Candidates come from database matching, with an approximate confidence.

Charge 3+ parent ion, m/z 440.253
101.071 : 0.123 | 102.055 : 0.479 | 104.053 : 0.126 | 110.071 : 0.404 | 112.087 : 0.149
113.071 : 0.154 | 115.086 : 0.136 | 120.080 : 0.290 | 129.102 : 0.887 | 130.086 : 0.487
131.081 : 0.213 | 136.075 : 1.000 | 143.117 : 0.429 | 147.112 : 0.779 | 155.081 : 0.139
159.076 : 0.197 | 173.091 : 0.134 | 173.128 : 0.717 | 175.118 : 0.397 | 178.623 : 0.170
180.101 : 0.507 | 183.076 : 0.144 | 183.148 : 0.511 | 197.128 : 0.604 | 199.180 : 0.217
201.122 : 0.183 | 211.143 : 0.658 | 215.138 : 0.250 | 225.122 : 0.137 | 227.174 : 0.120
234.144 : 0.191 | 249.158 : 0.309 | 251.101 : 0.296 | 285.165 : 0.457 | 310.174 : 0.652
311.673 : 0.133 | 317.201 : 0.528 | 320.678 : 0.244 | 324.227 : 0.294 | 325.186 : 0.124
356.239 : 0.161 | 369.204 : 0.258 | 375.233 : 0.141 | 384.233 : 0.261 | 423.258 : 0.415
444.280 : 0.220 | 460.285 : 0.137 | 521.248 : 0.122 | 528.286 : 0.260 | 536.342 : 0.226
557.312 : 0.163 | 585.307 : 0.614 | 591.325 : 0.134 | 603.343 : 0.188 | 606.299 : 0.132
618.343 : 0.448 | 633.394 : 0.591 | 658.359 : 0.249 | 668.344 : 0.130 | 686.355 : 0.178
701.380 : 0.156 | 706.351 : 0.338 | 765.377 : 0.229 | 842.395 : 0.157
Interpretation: RQVGSGTPIIYK
Certainty: 99%
Protein match: Lamin A (LMNA, A0A671W445)
Position in protein: 497-508
Organism: Sparus aurata
Precursor neutral mass: 1317.737 Da
Stretches of unproven order: R1-Q2, G4-S5
Annotation:
101.071 : 0.123 immonium Q | 102.055 : 0.479 unknown | 104.053 : 0.126 unknown | 110.071 : 0.404 unknown | 112.087 : 0.149 immonium R-NH3
113.071 : 0.154 unknown | 115.086 : 0.136 unknown | 120.080 : 0.290 unknown | 129.102 : 0.887 y1-H2O | 130.086 : 0.487 y1-NH3
131.081 : 0.213 unknown | 136.075 : 1.000 immonium Y | 143.117 : 0.429 unknown | 147.112 : 0.779 y1 | 155.081 : 0.139 unknown
159.076 : 0.197 unknown | 173.091 : 0.134 unknown | 173.128 : 0.717 unknown | 175.118 : 0.397 unknown | 178.623 : 0.170 unknown
180.101 : 0.507 unknown | 183.076 : 0.144 unknown | 183.148 : 0.511 unknown | 197.128 : 0.604 unknown | 199.180 : 0.217 unknown
201.122 : 0.183 unknown | 211.143 : 0.658 unknown | 215.138 : 0.250 unknown | 225.122 : 0.137 unknown | 227.174 : 0.120 unknown
234.144 : 0.191 unknown | 249.158 : 0.309 unknown | 251.101 : 0.296 unknown | 285.165 : 0.457 b2 | 310.174 : 0.652 y2
311.673 : 0.133 unknown | 317.201 : 0.528 y5++ | 320.678 : 0.244 unknown | 324.227 : 0.294 internal PII | 325.186 : 0.124 unknown
356.239 : 0.161 a3 | 369.204 : 0.258 unknown | 375.233 : 0.141 unknown | 384.233 : 0.261 b3 | 423.258 : 0.415 y3
444.280 : 0.220 unknown | 460.285 : 0.137 unknown | 521.248 : 0.122 unknown | 528.286 : 0.260 b5 | 536.342 : 0.226 y4
557.312 : 0.163 a6 | 585.307 : 0.614 b6 | 591.325 : 0.134 unknown | 603.343 : 0.188 unknown | 606.299 : 0.132 unknown
618.343 : 0.448 unknown | 633.394 : 0.591 y5 | 658.359 : 0.249 a7 | 668.344 : 0.130 b7-H2O | 686.355 : 0.178 b7
701.380 : 0.156 unknown | 706.351 : 0.338 unknown | 765.377 : 0.229 unknown | 842.395 : 0.157 unknown

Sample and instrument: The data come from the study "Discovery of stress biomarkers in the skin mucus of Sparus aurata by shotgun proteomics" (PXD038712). The sample under study is from Sparus aurata. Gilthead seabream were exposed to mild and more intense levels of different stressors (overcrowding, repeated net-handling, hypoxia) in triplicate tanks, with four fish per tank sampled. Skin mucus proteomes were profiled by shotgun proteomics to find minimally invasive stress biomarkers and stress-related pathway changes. The sample: material: skin mucus; treatment: hypoxia. The protease used was trypsin. The instrument was Q Exactive.